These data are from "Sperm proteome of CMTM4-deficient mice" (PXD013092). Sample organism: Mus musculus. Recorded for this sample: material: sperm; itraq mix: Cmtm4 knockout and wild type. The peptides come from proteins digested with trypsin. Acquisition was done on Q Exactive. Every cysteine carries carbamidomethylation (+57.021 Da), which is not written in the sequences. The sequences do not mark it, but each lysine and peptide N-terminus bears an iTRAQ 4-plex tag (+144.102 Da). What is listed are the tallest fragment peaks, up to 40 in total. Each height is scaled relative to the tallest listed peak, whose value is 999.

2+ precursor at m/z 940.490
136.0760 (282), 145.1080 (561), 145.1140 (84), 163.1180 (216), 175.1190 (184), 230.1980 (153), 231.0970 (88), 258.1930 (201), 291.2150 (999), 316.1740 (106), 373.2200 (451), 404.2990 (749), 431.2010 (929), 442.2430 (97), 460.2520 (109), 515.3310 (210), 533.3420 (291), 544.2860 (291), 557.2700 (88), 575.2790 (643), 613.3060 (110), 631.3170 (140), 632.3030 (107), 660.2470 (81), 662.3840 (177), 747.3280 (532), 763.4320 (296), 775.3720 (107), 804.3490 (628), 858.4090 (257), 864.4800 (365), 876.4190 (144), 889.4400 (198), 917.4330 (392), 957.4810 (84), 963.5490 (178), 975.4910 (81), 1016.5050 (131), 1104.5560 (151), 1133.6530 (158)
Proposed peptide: IDSDGDGLVTTEELK (0.99)
Modified residues: only the fixed ones | Molecular formula: C74[13C]6H134N18[15N]2O31 | Theoretical neutral mass: 1878.9666 Da | Share of listed intensity explained: 71% | Source protein: Reticulocalbin-1 (Rcn1, Q05186) | Residues: 85-99 | Precursor neutral mass: 1878.965 Da
Ion assignments:
145.1080 → intact tag
230.1980 → a1
231.0970 → internal-TE
258.1930 → b1
291.2150 → y1
373.2200 → b2
404.2990 → y2
442.2430 → b3-H2O
460.2520 → b3
515.3310 → y3-H2O
533.3420 → y3
557.2700 → b4-H2O
575.2790 → b4
632.3030 → b5
662.3840 → y4
747.3280 → b6
763.4320 → y5
804.3490 → b7
864.4800 → y6
889.4400 → a8
917.4330 → b8
963.5490 → y7
1016.5050 → b9
1133.6530 → y9